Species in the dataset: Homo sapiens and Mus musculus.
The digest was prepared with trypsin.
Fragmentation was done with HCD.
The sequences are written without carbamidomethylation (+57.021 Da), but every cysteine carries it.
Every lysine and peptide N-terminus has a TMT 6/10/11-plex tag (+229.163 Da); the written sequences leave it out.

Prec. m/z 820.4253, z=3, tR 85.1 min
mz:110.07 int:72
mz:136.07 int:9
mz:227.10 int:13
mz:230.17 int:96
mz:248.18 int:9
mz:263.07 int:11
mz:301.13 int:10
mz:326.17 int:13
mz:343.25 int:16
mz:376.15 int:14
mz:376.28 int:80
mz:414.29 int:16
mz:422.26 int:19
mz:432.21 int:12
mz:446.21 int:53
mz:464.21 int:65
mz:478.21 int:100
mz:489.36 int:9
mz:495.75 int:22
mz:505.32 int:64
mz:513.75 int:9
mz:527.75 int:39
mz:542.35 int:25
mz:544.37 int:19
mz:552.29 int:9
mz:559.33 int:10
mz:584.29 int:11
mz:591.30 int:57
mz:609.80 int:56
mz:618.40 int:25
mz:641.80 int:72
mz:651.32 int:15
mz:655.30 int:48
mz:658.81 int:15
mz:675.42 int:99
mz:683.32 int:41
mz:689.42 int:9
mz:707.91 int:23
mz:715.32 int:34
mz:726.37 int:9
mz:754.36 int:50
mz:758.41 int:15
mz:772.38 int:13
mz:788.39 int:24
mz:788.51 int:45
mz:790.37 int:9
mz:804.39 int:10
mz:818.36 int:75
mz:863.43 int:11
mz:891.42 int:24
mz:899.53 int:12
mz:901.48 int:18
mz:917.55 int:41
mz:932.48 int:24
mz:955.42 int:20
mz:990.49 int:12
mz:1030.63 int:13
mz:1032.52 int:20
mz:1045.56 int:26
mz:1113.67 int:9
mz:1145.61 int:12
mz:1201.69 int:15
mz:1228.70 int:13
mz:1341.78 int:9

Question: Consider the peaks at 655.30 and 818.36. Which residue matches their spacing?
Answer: They sit 163.06 apart, and that matches tyrosine (Y) (residue mass 163.06).

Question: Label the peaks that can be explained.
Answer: y1 376.28, y2 505.32, y3 618.40, y4 675.42, y5 788.51, y6 917.55, y7 1030.63, b3 655.30, b4 818.36, b5 955.42, b5^2+ 478.21, b6^2+ 527.75, b7^2+ 584.29, b8^2+ 641.80, b9^2+ 715.32, y8-CH4SO 1113.67, y9-CH4SO 1228.70, y10-CH4SO 1341.78, b3-CH4SO 591.30, b4-CH4SO 754.36, b5-CH4SO 891.42, b6-CH4SO 990.49, internal DM(ox) 263.07, internal YH 301.13, internal LDM(ox) 376.15, H immonium 110.07, Y immonium 136.07, cleaved tag 230.17

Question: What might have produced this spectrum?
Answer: M(ox)YDYHVLDM(ox)IELGIEK 99%

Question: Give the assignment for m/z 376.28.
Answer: What appears at m/z 376.28 is y1, namely the last residue (K), charge 1+.

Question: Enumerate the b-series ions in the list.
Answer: b3, b4, b5, b6, b7, b8 and b9.

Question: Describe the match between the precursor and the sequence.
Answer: The theoretical value, m/z 820.4249, yields a relative error of +0.4 ppm.